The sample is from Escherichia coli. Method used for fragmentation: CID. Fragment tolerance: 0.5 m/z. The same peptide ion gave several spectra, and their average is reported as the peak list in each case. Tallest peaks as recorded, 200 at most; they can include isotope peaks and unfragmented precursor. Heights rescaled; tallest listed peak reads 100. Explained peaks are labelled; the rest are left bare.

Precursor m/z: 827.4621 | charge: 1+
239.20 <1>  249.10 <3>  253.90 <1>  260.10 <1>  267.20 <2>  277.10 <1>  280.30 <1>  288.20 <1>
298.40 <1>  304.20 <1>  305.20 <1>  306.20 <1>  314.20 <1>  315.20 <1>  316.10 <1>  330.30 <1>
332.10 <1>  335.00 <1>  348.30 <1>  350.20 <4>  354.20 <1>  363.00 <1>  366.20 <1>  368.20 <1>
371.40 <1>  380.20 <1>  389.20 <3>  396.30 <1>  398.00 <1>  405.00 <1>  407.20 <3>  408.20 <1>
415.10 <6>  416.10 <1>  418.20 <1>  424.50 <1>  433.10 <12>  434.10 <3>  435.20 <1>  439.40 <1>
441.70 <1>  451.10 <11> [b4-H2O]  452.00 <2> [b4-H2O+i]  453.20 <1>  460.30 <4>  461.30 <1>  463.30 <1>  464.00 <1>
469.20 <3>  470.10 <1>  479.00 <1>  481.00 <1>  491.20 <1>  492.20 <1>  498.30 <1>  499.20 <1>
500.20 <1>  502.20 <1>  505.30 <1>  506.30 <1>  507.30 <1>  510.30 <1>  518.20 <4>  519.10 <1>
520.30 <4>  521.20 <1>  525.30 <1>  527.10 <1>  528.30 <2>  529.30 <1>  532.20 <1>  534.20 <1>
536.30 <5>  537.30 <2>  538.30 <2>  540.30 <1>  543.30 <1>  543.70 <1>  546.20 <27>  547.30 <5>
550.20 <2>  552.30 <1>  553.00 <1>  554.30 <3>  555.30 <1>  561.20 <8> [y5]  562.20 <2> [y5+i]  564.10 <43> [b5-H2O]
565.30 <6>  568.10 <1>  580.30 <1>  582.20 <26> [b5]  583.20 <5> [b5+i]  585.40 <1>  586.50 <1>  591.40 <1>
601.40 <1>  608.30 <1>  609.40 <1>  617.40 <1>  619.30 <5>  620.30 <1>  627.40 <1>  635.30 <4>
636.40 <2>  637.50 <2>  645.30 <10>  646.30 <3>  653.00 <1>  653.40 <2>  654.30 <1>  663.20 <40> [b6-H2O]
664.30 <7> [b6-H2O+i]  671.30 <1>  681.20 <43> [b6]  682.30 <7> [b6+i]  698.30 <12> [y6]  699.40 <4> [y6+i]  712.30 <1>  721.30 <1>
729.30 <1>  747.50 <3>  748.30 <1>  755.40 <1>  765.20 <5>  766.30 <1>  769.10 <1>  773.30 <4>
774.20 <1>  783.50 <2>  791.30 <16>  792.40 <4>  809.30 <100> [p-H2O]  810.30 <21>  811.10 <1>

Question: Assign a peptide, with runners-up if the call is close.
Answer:
* EHTTIVK, near certain

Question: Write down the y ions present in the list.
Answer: y5 and y6.

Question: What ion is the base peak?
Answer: m/z 809.30 corresponds to p-H2O, i.e. the whole peptide after loss of water.

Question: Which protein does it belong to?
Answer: CDP-diacylglycerol--serine O-phosphatidyltransferase PssA (pssA, P23830), residues 410 to 416.